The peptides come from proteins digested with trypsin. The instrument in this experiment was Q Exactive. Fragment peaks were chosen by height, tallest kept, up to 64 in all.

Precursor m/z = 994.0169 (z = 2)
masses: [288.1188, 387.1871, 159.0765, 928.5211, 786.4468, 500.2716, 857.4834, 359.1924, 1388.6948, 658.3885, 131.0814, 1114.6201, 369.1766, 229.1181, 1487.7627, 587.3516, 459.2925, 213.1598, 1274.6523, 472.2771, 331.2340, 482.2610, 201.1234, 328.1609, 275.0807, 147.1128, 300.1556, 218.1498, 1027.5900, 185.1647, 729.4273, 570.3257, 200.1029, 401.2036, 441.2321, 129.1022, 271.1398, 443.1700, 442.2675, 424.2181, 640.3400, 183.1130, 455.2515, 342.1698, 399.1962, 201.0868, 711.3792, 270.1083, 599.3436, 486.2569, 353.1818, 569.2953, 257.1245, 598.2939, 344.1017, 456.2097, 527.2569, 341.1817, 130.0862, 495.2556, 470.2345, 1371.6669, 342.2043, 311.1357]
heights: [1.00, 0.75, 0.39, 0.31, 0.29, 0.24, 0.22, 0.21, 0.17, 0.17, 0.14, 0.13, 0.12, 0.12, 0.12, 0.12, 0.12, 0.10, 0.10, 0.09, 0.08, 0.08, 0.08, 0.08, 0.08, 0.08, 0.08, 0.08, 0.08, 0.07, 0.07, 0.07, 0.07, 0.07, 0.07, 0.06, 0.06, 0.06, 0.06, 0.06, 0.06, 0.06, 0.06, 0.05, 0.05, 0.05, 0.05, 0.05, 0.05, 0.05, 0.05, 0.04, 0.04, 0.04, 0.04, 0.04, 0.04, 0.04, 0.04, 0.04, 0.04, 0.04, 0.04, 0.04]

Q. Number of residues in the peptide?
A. Residues: 20.

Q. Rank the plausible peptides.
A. {"SAEVIVNC(+57.02)SVAAGAAQQLAK": "confident, 99%"}

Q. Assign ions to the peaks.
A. 147.1128 [y1], 218.1498 [y2], 331.2340 [y3], 459.2925 [y4], 587.3516 [y5], 658.3885 [y6], 729.4273 [y7], 786.4468 [y8], 857.4834 [y9], 928.5211 [y10], 1027.5900 [y11], 1114.6201 [y12], 1274.6523 [y13], 1388.6948 [y14], 1487.7627 [y15], 159.0765 [b2], 288.1188 [b3], 387.1871 [b4], 500.2716 [b5], 599.3436 [b6], 129.1022 [y1-H2O], 130.0862 [y1-NH3], 201.1234 [y2-NH3], 442.2675 [y4-NH3], 570.3257 [y5-NH3], 1371.6669 [y14-NH3], 270.1083 [b3-H2O], 369.1766 [b4-H2O], 482.2610 [b5-H2O], 131.0814 [a2], 359.1924 [a4], 472.2771 [a5], 185.1647 [VI-CO internal], 200.1029 [AQ internal], 201.0868 [AE internal], 213.1598 [VI internal], 229.1181 [EV internal], 257.1245 [QQ internal], 271.1398 [AAQ internal], 275.0807 [NC(+57.02) internal], 300.1556 [AEV internal], 328.1609 [AQQ internal], 342.2043 [EVI internal], 399.1962 [AAQQ internal]

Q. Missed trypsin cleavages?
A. No missed sites.

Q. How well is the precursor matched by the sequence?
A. We calculate m/z 994.0175, so the error is -0.6 ppm.

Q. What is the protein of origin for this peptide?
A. methylaspartate ammonia-lyase (TDE_2235, Q73KI3), residues 367 to 386.